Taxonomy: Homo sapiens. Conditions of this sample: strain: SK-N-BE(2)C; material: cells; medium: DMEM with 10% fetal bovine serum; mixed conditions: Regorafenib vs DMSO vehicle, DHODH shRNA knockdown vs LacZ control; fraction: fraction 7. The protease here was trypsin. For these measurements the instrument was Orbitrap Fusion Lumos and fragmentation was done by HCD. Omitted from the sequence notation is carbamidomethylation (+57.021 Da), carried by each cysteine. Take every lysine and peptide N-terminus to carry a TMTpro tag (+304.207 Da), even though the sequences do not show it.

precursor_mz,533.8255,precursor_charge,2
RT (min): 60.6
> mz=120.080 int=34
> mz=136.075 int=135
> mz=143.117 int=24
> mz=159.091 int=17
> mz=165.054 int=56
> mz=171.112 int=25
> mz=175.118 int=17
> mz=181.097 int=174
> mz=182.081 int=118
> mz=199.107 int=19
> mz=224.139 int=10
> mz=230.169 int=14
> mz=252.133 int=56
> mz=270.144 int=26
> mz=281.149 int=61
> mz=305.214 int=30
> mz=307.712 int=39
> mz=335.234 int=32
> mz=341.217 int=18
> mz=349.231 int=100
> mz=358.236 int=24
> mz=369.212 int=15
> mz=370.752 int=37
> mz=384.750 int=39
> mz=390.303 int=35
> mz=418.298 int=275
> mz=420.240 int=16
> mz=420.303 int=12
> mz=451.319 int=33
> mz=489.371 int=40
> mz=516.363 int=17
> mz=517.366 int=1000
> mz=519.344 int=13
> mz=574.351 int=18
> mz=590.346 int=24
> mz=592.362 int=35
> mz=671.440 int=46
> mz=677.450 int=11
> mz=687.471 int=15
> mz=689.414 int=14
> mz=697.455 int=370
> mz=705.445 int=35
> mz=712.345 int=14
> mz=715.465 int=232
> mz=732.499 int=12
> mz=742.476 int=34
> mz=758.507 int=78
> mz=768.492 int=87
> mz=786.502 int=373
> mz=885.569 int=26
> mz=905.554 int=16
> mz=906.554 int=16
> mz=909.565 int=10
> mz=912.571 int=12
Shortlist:
#1 LVPTAVY | 0.95
Theoretical neutral mass: 1065.6395 Da
Precursor error: -2.8 ppm
Bond coverage: 5 of 6
Taxon: Homo sapiens
Precursor neutral mass: 1065.636 Da
Peptide ends: one end was not made by the enzyme
Assigned peaks:
> mz=120.080 int=34 "unknown"
> mz=136.075 int=135 "imm. Y"
> mz=143.117 int=24 "int AV-CO"
> mz=159.091 int=17 "unknown"
> mz=165.054 int=56 "unknown"
> mz=171.112 int=25 "int AV"
> mz=175.118 int=17 "unknown"
> mz=181.097 int=174 "int PT-H2O"
> mz=182.081 int=118 "y1"
> mz=199.107 int=19 "int PT"
> mz=224.139 int=10 "unknown"
> mz=230.169 int=14 "unknown"
> mz=252.133 int=56 "int PTA-H2O"
> mz=270.144 int=26 "int PTA"
> mz=281.149 int=61 "y2"
> mz=305.214 int=30 "intact tag"
> mz=307.712 int=39 "unknown"
> mz=335.234 int=32 "unknown"
> mz=341.217 int=18 "unknown"
> mz=349.231 int=100 "unknown"
> mz=358.236 int=24 "unknown"
> mz=369.212 int=15 "int VPTA"
> mz=370.752 int=37 "unknown"
> mz=384.750 int=39 "unknown"
> mz=390.303 int=35 "a1"
> mz=418.298 int=275 "b1"
> mz=420.240 int=16 "unknown"
> mz=420.303 int=12 "unknown"
> mz=451.319 int=33 "unknown"
> mz=489.371 int=40 "a2"
> mz=516.363 int=17 "unknown"
> mz=517.366 int=1000 "b2"
> mz=519.344 int=13 "unknown"
> mz=574.351 int=18 "unknown"
> mz=590.346 int=24 "unknown"
> mz=592.362 int=35 "unknown"
> mz=671.440 int=46 "unknown"
> mz=677.450 int=11 "unknown"
> mz=687.471 int=15 "a4"
> mz=689.414 int=14 "unknown"
> mz=697.455 int=370 "b4-H2O"
> mz=705.445 int=35 "unknown"
> mz=712.345 int=14 "unknown"
> mz=715.465 int=232 "b4"
> mz=732.499 int=12 "unknown"
> mz=742.476 int=34 "unknown"
> mz=758.507 int=78 "a5"
> mz=768.492 int=87 "b5-H2O"
> mz=786.502 int=373 "b5"
> mz=885.569 int=26 "b6"
> mz=905.554 int=16 "unknown"
> mz=906.554 int=16 "unknown"
> mz=909.565 int=10 "unknown"
> mz=912.571 int=12 "unknown"